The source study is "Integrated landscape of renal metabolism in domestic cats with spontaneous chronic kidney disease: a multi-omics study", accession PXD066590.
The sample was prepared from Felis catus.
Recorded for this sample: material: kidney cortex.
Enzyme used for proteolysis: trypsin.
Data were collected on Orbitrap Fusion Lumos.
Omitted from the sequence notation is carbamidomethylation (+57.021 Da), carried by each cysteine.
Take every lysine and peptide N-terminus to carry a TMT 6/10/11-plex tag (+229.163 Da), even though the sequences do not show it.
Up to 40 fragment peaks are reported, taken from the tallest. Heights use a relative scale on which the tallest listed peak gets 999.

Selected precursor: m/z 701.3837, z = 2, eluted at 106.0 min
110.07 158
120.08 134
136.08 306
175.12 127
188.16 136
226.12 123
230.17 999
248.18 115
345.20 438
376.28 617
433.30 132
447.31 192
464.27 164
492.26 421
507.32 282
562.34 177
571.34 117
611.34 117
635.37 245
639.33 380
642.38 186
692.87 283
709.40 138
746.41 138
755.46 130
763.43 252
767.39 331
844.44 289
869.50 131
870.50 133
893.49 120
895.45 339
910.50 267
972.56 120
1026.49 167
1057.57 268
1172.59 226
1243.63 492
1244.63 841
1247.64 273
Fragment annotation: 120.08 is immonium F; 230.17 is whole tag; 345.20 is b(1); 376.28 is y(1); 464.27 is a(2); 492.26 is b(2); 507.32 is y(2); 611.34 is a(3); 635.37 is y(3); 639.33 is b(3); 692.87 is parent-17^2; 746.41 is y(4)-17; 763.43 is y(4); 767.39 is b(4); 895.45 is b(5); 910.50 is y(5); 1026.49 is b(6); 1057.57 is y(6)
Matches:
1. DFFQQMK (0.99)
Modified residues: only the fixed ones
Share of listed intensity explained: 56%
Bond coverage: 6 of 6
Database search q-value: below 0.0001
Source protein: Glyoxylate and hydroxypyruvate reductase (GRHPR, A0ABI7WNE2)
Protein positions: 327-333
Neutral mass: 1400.753 Da
Order not shown by the fragments: none